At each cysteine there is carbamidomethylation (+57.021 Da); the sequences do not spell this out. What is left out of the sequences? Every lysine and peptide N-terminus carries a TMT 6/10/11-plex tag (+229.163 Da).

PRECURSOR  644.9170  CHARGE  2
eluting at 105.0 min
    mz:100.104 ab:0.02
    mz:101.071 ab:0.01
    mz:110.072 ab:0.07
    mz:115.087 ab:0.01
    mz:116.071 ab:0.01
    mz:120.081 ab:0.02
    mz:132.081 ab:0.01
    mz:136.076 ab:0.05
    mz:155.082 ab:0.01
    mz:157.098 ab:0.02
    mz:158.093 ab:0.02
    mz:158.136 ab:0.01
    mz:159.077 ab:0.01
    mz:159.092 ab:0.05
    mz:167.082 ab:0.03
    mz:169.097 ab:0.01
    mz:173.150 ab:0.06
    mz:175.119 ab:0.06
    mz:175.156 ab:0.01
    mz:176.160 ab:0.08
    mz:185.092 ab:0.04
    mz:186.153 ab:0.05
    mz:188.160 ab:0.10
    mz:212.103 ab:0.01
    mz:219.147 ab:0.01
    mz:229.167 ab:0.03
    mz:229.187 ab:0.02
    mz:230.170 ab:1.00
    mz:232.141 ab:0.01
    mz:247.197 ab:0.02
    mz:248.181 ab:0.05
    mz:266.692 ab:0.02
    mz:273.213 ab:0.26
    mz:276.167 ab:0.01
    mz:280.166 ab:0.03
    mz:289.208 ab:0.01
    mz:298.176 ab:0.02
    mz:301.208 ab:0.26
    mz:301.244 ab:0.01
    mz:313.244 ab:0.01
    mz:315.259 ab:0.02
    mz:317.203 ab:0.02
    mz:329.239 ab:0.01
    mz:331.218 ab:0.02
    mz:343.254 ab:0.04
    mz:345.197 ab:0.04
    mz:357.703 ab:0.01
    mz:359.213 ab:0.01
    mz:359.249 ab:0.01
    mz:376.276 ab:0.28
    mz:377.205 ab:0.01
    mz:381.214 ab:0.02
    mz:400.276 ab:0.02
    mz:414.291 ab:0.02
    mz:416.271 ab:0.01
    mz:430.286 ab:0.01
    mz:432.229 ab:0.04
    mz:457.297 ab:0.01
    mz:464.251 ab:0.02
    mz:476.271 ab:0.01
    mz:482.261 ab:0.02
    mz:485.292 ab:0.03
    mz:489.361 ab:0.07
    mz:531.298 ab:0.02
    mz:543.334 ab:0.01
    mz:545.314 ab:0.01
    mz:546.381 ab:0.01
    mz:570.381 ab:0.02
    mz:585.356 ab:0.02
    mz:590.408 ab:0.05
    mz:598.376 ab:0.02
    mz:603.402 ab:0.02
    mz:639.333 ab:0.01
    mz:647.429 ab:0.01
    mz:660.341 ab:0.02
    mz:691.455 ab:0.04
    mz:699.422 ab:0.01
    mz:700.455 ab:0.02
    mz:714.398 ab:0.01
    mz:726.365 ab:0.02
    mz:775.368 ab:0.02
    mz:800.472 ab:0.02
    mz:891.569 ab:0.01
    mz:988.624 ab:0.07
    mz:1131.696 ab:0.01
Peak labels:
* 376.276 = y1 +K
* 489.361 = y2 +I
* 590.408 = y3 +T
* 691.455 = y4 +T
* 891.569 = y6 +SI
* 988.624 = y7 +P
* 301.208 = b1 +A
* 485.292 = b3 +PS
* 598.376 = b4 +I
* 699.422 = b5 +T
* 800.472 = b6 +T
* 359.249 = y1-NH3
* 273.213 = a1
* 457.297 = a3
* 570.381 = a4
* 280.166 = internal PSI-H2O
* 298.176 = internal PSI
* 230.170 = cleaved tag
Peptide: APSITTIK
Chance of being right: 0.99
Modifications: only the fixed ones
Elemental formula: C53[13C]8H107N11[15N]2O16
Calculated mass: 1287.8168 Da
Error: +2.1 ppm
Share of listed intensity explained: 59%
Bond coverage: 7 of 7
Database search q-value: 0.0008
Measured neutral mass: 1287.819 Da
Residues whose order the peaks leave open: none

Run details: Digestion of the proteins employed trypsin. The measurements used Q Exactive HF as the mass spectrometer and HCD for fragmentation.